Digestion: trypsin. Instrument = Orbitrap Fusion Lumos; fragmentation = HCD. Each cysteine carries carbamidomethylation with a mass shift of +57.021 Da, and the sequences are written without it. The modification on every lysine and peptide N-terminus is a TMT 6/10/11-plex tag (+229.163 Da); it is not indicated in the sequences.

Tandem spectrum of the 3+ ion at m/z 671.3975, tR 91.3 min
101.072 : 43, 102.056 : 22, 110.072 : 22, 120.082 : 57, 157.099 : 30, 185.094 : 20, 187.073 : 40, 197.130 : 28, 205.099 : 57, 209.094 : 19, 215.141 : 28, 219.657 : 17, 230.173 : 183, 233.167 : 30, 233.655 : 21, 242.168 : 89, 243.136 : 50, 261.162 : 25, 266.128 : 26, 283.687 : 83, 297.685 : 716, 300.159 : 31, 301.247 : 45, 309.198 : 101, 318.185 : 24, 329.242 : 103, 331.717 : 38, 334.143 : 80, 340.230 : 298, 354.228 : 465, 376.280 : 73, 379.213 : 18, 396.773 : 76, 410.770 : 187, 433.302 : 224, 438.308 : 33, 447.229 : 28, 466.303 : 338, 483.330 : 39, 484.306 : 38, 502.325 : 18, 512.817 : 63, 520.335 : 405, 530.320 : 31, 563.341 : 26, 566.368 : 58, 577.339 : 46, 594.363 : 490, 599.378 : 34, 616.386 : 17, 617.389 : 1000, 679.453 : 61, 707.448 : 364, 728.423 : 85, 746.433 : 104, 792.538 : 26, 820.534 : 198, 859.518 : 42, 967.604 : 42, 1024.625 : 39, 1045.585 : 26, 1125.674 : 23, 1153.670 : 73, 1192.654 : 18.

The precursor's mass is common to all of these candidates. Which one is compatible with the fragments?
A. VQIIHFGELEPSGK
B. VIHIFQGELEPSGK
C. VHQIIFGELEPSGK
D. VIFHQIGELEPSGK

Which one? C, VHQIIFGELEPSGK.

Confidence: 0.99
Marked peaks:
101.072 → immonium Q
102.056 → immonium E
110.072 → immonium H
120.082 → immonium F
157.099 → int. PS-CO
185.094 → int. PS
187.073 → int. GE
205.099 → int. FG
215.141 → int. EL-CO
230.173 → whole tag
233.167 → int. IF-CO
233.655 → b2^2+
243.136 → int. EL
261.162 → int. IF
266.128 → int. HQ
297.685 → b3^2+
300.159 → int. GEL
301.247 → a1
309.198 → y4^2+
318.185 → int. IFG
329.242 → b1
334.143 → int. FGE
354.228 → b4^2+
376.280 → y1
379.213 → int. HQI
410.770 → b5^2+
433.302 → y2
438.308 → a2
447.229 → int. IFGE
466.303 → b2
484.306 → b6^2+
502.325 → y3-H2O
512.817 → b7^2+
520.335 → y3
566.368 → a3
577.339 → b8^2+
594.363 → b3
599.378 → y4-H2O
617.389 → y4
679.453 → a4
707.448 → b4
728.423 → y5-H2O
746.433 → y5
792.538 → a5
820.534 → b5
859.518 → y6
967.604 → b6
1024.625 → b7
1045.585 → y8
1125.674 → a8
1153.670 → b8
1192.654 → y9